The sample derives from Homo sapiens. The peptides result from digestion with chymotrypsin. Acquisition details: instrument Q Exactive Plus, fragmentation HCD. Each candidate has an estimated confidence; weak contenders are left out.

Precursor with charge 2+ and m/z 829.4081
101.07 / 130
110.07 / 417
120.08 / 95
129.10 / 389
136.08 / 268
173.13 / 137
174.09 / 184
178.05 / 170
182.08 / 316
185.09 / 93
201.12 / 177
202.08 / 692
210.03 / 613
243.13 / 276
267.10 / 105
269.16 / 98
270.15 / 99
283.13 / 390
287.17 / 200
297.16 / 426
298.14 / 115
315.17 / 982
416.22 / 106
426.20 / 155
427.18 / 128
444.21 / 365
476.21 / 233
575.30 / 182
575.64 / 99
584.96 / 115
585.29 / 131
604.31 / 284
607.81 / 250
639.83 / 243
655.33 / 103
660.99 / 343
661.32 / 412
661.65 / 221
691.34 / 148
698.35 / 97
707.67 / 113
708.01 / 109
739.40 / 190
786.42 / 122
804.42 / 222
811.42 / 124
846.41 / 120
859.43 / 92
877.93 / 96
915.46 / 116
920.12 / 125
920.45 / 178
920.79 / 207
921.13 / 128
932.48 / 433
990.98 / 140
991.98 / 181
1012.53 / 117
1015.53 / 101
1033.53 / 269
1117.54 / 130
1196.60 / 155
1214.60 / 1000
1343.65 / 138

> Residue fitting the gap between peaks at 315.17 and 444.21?
The interval measures 129.04 and matches glutamate (E), residue mass 129.04.

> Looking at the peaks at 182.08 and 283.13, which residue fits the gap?
The gap equals 101.05 and corresponds to threonine (T), which has a residue mass of 101.05.

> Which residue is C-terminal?
Tyrosine [Y].

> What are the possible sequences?
NSLEPSYQKSLQTY, 99%

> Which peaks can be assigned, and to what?
101.07 -> immonium Q | 136.08 -> immonium Y | 173.13 -> SL-CO internal | 174.09 -> a2 | 182.08 -> y1 | 185.09 -> PS internal | 201.12 -> SL internal | 202.08 -> b2 | 243.13 -> LE internal | 283.13 -> y2 | 287.17 -> a3 | 297.16 -> b3-H2O | 298.14 -> b3-NH3 | 315.17 -> b3 | 416.22 -> a4 | 426.20 -> b4-H2O | 427.18 -> b4-NH3 | 444.21 -> b4 | 476.21 -> PSYQ internal | 604.31 -> PSYQK internal | 607.81 -> y10++ | 691.34 -> PSYQKS internal | 739.40 -> y6 | 1117.54 -> y9 | 1196.60 -> y10-H2O | 1214.60 -> y10 | 1343.65 -> y11